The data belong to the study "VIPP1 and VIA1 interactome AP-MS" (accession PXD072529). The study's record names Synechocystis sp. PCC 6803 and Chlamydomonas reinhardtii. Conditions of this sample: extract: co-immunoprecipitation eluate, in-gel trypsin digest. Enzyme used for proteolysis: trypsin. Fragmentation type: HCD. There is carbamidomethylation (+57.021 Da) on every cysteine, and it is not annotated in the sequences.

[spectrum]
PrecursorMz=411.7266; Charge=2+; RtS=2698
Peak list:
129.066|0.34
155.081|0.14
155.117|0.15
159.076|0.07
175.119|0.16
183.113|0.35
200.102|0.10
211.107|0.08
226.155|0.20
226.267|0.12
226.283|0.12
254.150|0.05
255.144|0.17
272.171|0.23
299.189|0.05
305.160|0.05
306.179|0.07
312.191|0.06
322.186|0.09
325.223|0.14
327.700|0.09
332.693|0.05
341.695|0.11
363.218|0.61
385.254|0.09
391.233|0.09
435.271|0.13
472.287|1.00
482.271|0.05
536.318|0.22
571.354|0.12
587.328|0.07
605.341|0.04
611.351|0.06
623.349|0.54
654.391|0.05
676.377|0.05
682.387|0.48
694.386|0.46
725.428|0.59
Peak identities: {"129.066": "b2", "175.119": "y1", "200.102": "b3", "305.160": "y2-17", "322.186": "y2", "435.271": "y3", "536.318": "y4", "605.341": "y5-18", "623.349": "y5", "676.377": "y6-18", "694.386": "y6"}
Leading candidate: GAASTLFR, 0.99
Modified residues: none; Backbone bonds with an ion: 6 of 7; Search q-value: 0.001; Protein: Large ribosomal subunit protein bL20c (rpl20, P26565); Precursor neutral mass: 821.439 Da